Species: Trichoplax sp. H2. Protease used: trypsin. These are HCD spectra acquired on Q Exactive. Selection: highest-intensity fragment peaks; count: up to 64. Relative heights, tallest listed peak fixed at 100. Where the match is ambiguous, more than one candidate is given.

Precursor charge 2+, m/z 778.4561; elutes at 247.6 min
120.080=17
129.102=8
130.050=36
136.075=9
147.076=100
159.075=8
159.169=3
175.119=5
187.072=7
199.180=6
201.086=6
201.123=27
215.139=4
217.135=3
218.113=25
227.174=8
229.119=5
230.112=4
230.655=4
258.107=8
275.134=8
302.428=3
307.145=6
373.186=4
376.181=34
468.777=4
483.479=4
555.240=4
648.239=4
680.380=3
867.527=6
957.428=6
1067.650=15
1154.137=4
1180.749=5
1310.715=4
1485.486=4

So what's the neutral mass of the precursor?
Neutral mass = 2 × (m/z − 1.00728) = 1554.898 Da.

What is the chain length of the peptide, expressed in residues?
The peptide has 15 residues.

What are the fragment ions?
147.076 → y1
218.113 → y2
275.134 → y3
376.181 → y4
227.174 → b2
867.527 → b8
1067.650 → b10
130.050 → y1-NH3
201.086 → y2-NH3
258.107 → y3-NH3
468.777 → b9-H2O^2
199.180 → a2
159.075 → internal-TG
201.123 → internal-IS
215.139 → internal-IT
230.112 → internal-TGA

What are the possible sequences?
- ILLKGDNISLITGAQ, very high, 99%

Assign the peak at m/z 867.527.
Assignment for m/z 867.527: b8, i.e. the first 8 residues (ILLKGDNI), charge 1+.

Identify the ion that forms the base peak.
Assignment for m/z 147.076: y1, i.e. the last residue (Q), charge 1+.

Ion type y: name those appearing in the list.
y1, y2, y3 and y4.